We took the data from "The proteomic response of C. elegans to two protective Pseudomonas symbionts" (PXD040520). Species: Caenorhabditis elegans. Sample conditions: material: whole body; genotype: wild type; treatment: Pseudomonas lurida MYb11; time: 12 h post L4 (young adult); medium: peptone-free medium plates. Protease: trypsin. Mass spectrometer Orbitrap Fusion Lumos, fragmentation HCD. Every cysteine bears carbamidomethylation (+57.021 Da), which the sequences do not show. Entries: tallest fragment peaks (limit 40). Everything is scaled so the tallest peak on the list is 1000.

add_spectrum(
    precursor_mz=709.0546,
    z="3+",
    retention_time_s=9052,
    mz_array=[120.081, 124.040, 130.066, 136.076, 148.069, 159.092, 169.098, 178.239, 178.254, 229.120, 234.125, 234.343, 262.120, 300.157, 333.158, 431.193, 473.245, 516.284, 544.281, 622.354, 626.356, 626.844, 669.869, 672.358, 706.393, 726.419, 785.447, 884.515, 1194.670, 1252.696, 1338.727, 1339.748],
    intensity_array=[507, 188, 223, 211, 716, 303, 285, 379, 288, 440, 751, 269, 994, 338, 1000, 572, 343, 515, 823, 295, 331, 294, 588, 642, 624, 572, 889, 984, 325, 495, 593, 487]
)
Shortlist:
- NFAVELLSGPNVVLHVNFR: 0.99
Mods: none
Chemical formula: C98H153N27O26
Calculated monoisotopic mass: 2124.1480 Da
Error: -2.8 ppm
Matched intensity: 55%
Source protein: Galectin (lec-10, G5EBV4)
Location: 38-56
Organism: Caenorhabditis elegans
Precursor neutral mass: 2124.142 Da
Labelled peaks:
* 120.081 = imm F
* 229.120 = int VE
* 234.125 = a2
* 262.120 = b2
* 300.157 = int AVE
* 333.158 = b3
* 626.356 = y11²⁺
* 669.869 = y12²⁺
* 672.358 = y5
* 726.419 = y13²⁺
* 785.447 = y6
* 884.515 = y7
* 1194.670 = y10
* 1338.727 = y12